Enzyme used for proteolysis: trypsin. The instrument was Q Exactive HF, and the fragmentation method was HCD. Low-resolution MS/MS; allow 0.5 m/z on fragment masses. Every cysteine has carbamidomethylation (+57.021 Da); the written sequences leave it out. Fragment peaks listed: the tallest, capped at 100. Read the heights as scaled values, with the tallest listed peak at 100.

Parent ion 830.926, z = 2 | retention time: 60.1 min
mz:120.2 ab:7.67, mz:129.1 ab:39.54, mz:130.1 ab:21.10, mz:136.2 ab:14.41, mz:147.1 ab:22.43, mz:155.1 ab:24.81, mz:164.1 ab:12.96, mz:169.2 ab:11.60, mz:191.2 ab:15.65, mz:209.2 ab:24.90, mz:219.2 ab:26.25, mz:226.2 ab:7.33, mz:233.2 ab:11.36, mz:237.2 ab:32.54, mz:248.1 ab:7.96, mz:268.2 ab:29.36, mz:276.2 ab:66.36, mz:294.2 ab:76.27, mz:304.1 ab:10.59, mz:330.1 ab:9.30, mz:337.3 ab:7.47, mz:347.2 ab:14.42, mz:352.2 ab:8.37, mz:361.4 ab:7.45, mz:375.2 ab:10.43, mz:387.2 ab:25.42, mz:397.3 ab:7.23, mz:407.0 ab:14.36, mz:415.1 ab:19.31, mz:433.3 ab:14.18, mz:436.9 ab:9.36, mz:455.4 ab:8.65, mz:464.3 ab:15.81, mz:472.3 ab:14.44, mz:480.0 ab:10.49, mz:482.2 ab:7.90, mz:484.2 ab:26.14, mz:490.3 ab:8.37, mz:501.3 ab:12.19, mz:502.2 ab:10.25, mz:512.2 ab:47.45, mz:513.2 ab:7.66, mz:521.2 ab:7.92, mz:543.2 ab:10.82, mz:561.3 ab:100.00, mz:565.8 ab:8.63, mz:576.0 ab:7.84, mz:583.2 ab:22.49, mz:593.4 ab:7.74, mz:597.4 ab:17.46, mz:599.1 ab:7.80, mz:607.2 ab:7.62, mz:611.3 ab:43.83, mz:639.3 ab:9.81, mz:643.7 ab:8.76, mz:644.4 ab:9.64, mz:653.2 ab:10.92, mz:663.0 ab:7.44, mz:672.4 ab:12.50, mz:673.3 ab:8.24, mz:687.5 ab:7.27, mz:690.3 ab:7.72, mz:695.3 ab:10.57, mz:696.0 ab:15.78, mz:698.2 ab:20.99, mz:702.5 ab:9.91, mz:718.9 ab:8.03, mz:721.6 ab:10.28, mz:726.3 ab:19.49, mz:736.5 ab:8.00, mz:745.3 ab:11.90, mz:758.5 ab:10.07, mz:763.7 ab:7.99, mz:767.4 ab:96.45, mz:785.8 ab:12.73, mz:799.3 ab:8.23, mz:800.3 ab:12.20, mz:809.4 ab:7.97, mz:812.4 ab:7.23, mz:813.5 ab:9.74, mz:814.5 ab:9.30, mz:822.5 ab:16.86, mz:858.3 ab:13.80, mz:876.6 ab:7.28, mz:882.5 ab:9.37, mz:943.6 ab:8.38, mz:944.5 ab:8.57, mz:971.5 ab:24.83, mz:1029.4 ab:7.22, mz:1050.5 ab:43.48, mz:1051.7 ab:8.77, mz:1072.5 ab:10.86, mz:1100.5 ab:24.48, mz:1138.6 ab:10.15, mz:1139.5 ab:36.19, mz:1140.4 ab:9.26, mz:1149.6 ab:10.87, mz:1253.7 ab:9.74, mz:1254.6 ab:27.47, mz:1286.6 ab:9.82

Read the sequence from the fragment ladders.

A neutral mass of 1659.837 Da follows from the precursor at m/z 830.926 with charge 2+.

y series, read from the C-terminus, starting from water plus a proton (19.018):
y1 147.1: +128.1 = K/Q
y2 294.2: +147.1 = F
y4 464.3: +170.1 = perhaps A + V, or G + L/I (order unknown)
y5 561.3: +97.0 = P
y6 690.3: +129.0 = E
y(n) 1050.5: +360.2 = residues left unassigned
y(n) 1149.6: +99.1 = V
y(n) 1286.6: +137.0 = H
MH+ exceeds the last y ion by 374.2, corresponding to residues left unassigned

Reading the b ions from the N-terminus, with a proton (1.007) as the start:
b2 219.2: +218.2 = perhaps A + F, or A + M(+15.99), or M + S (order unknown)
b(n) 375.2: +156.0 = perhaps R, or G + V (order unknown)
b(n) 512.2: +137.0 = H
b(n) 611.3: +99.1 = V
b(n) 858.3: +247.0 = perhaps C(+57.02) + S (order unknown)
b(n) 971.5: +113.2 = L/I
b(n) 1100.5: +129.0 = E
b(n) 1254.6: +154.1 = perhaps G + P (order unknown)
MH+ minus water minus the last b ion: 388.2 = residues left unassigned

Joining the ladders at b 1254.6 and y 464.3: 57.0 = G
Joining the ladders at b 1254.6 and y 294.2: 113.1 = L/I

Together the steps give [gap 218.2][gap 156.0]HV[gap 247.0]LEPGLF(K/Q), with each open stretch written as its mass. L stands for leucine or isoleucine, which have the same mass.

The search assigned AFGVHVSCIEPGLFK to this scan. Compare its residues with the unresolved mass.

218.2 = AF (calculated 218.106)
156.0 = GV (calculated 156.090)
247.0 = SC(+57.02) (calculated 247.063)
The whole peptide comes to 1659.844 Da, against 1659.837 measured.

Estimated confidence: 99%
Ion assignments:
147.1,y1
294.2,y2
464.3,y4
561.3,y5
690.3,y6
482.2,y8²⁺
1050.5,y9
1149.6,y10
1286.6,y11
219.2,b2
375.2,b4
512.2,b5
611.3,b6
858.3,b8
971.5,b9
1100.5,b10
1254.6,b12
129.1,y1-H2O
672.4,y6-H2O
593.4,b6-H2O
191.2,a2
248.1,a3
347.2,a4
484.2,a5
1072.5,a10
276.2,b3 or y2-H2O
120.2,immonium F
513.2,b5 isotope